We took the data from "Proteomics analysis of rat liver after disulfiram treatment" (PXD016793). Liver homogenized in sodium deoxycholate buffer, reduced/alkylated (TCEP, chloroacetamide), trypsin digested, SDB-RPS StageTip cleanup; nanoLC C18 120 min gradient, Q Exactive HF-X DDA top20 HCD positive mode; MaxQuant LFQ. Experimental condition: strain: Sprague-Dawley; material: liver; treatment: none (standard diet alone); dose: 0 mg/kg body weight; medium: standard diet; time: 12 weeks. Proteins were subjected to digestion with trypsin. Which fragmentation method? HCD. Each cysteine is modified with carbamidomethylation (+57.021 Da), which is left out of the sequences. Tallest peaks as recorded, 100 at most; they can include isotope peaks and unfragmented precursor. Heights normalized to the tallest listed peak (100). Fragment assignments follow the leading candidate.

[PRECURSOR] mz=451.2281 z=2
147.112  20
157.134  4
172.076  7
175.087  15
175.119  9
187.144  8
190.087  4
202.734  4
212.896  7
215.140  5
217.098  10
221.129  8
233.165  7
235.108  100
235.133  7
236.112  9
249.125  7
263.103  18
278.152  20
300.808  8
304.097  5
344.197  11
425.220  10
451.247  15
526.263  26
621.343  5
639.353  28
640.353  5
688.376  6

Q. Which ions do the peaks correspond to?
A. y1 147.11, internal-LT-CO 187.14, internal-LT 215.14, a2 235.11, a2 iso1 236.11, b2 263.10, y2 278.15, y3 425.22, y4 526.26, y5-H2O 621.34, y5 639.35, y5 iso1 640.35

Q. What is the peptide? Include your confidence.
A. DFLTFMK - 99%

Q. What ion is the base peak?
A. m/z 235.108 is a2: the first 2 residues (DF), charge 1+, minus CO.

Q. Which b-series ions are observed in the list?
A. b2.

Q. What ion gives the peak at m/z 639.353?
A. Peak m/z 639.353 -> y5: the last 5 residues (LTFMK), charge 1+.

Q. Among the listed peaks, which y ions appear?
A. y1, y2, y3, y4 and y5.